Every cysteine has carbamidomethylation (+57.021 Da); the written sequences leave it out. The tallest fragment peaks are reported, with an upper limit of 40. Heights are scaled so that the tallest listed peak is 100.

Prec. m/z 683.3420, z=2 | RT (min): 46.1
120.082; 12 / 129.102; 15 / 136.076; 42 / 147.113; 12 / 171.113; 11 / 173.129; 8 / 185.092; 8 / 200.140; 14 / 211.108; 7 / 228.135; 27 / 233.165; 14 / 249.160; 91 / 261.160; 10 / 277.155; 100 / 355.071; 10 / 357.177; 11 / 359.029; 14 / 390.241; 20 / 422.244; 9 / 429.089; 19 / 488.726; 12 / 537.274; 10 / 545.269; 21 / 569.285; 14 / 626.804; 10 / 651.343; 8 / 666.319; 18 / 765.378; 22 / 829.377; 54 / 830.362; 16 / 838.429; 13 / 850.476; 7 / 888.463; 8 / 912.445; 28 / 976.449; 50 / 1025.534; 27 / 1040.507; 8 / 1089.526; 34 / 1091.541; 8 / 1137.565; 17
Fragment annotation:
147.11: y1
422.24: y3
537.27: y4
666.32: y5
829.38: y6
976.45: y7
488.73: y7++
1089.53: y8
545.27: y8++
626.80: y9++
277.16: b2
390.24: b3
129.10: y1-H2O
765.38: y6-CH4SO
912.45: y7-CH4SO
1025.53: y8-CH4SO
249.16: a2
651.34: p-CH4SO++
233.17: int. LF-CO
261.16: int. LF
120.08: F immonium
136.08: Y immonium
Hits:
1. LYLFYEDM[Oxidation]KK	near certain, 99%
Monoisotopic mass: 1364.6686 Da
Mass error: +0.6 ppm
Matched intensity: 74%
Backbone bonds with an ion: 8 of 9
From protein: Sulfotransferase 1C4 (SULT1C4, O75897)
Protein positions: 196-205
Observed mass: 1364.669 Da

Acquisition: Organism of origin: Homo sapiens. The experiment used HCD for fragmentation.